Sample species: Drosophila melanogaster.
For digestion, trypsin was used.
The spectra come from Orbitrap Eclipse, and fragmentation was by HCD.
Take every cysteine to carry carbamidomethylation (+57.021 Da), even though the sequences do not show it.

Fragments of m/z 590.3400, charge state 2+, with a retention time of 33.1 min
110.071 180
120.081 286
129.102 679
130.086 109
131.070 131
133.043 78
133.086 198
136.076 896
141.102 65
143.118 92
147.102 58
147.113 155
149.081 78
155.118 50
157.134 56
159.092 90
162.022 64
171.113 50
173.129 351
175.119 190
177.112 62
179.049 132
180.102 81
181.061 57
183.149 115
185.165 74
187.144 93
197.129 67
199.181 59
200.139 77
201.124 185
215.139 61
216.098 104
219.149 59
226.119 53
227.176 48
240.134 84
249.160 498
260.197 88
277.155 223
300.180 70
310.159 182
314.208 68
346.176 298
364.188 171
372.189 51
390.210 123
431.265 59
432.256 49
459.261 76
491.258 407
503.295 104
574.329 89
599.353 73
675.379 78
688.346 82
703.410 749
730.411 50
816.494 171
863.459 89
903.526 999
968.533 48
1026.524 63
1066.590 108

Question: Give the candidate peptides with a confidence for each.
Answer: LYSILVTGSAR (99%)

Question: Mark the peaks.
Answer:
175.119	y1+ +R
390.210	y4+ +GSA
491.258	y5+ +T
703.410	y7+ +LV
816.494	y8+ +I
903.526	y9+ +S
1066.590	y10+ +Y
277.155	b2+ +LY
364.188	b3+ +S
346.176	b3-H2O+
459.261	b4-H2O+
249.160	a2+
173.129	internal-SI-CO
199.181	internal-IL-CO
201.124	internal-SI
216.098	internal-GSA
227.176	internal-IL
314.208	internal-SIL
136.076	immonium Y